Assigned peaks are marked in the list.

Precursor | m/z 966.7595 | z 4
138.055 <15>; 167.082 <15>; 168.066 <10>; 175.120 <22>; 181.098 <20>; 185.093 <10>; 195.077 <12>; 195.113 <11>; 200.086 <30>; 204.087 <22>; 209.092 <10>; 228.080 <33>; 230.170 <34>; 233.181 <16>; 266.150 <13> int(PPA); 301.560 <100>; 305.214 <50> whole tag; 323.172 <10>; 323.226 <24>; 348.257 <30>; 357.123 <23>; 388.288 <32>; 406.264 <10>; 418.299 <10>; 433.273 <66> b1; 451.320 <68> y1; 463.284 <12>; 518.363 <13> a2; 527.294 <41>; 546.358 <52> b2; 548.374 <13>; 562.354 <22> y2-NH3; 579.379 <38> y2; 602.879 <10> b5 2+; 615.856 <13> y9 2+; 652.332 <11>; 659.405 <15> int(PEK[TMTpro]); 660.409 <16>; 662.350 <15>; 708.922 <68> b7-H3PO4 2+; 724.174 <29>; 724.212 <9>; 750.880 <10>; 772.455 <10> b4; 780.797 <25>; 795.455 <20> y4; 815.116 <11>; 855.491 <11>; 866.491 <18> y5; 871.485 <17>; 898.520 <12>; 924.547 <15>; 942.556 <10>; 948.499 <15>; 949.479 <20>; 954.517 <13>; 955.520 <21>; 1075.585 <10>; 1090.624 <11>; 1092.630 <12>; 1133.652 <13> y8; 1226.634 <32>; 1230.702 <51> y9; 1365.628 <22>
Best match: [TMTpro]-QIPEK[TMTpro]ET[Phospho]PS[Phospho]IEK[TMTpro]T[Phospho]PPAVATDQK[TMTpro]
Conf.: high
PTMs: a TMTpro tag on the N-terminus, a TMTpro tag on K5, phosphorylation on T7, phosphorylation on S9, a TMTpro tag on K12, phosphorylation on T13 and a TMTpro tag on K22; Chemical formula: C137[13C]28H278N31[15N]8O58P3; Explained intensity: 37%; Backbone bonds with an ion: 10 of 21; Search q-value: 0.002; Neutral mass: 3863.009 Da

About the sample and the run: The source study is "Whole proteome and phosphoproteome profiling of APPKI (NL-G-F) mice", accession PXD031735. organism=Mus musculus. Sample conditions: material: brain. Digestion of the proteins employed trypsin. Measured on Q Exactive HF (HCD).